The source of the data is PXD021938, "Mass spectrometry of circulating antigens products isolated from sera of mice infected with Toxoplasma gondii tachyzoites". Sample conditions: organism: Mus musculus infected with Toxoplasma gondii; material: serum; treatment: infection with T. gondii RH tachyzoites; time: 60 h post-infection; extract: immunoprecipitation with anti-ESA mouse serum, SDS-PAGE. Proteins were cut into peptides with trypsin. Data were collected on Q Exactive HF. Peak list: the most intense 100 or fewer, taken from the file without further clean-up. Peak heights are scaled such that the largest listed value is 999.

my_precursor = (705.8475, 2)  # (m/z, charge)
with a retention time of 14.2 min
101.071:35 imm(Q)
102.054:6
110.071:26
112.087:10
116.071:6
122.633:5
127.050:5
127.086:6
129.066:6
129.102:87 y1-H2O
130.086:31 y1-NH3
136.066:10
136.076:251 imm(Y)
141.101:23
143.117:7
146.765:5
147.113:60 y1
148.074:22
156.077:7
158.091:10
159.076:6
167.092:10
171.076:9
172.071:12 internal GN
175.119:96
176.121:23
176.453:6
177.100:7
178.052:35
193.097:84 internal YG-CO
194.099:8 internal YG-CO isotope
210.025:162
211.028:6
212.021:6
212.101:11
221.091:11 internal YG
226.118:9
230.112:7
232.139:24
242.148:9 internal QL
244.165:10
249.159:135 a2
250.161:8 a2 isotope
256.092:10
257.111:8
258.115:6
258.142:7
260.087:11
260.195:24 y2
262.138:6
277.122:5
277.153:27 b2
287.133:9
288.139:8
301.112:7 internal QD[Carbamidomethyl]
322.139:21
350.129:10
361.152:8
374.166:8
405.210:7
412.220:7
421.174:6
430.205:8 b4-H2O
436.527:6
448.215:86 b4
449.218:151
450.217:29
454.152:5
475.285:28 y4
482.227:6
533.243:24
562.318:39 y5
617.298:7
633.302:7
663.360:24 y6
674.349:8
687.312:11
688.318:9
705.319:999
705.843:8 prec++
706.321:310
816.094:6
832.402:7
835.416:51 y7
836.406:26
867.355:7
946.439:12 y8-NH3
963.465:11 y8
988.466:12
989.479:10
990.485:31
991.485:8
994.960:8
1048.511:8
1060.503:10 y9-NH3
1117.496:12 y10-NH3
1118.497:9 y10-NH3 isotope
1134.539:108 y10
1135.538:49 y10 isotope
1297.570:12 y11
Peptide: IYGNQD[Carbamidomethyl]TSSQLK
Posterior probability: 75%
Other possibilities: nothing close